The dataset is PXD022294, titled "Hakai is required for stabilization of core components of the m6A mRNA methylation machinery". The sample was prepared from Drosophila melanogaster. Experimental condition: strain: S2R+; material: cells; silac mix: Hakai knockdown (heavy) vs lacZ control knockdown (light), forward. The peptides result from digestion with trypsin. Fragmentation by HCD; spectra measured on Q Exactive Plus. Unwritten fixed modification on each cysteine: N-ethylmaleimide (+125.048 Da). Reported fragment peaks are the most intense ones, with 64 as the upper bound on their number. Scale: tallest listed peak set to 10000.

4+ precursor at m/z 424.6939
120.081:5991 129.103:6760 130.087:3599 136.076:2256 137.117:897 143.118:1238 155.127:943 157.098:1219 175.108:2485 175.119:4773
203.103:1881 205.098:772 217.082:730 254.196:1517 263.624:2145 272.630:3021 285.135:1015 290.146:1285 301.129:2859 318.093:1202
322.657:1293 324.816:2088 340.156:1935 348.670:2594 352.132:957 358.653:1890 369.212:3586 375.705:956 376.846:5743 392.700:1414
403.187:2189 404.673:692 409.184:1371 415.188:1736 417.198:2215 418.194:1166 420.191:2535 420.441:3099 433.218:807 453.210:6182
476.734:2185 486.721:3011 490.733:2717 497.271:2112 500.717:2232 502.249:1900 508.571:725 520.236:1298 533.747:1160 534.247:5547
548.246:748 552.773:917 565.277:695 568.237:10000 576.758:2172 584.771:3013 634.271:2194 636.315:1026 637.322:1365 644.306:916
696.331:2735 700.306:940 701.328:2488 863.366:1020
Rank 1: HYKDGDFHKDYDR (0.99)
Modified residues: none | Formula: C75H102N22O24 | Calculated mass: 1694.7437 Da | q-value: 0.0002 | Precursor neutral mass: 1694.746 Da | Residues whose order the peaks leave open: none
Matched peaks:
- immonium F, 120.081
- immonium Y, 136.076
- y1, 175.119
- b4-H2O++, 263.624
- b4++, 272.630
- int. FH, 285.135
- y2, 290.146
- b2, 301.129
- y5-NH3++, 340.156
- y5++, 348.670
- b6++, 358.653
- b9+++, 376.846
- b10+++, 415.188
- y6++, 417.198
- precursor-H2O++++, 420.191
- precursor-NH3++++, 420.441
- y3, 453.210
- y7++, 490.733
- b8++, 500.717
- y12+++, 520.236
- y8++, 548.246
- y4, 568.237
- y9++, 576.758
- y10++, 634.271
- y5, 696.331
- b7, 863.366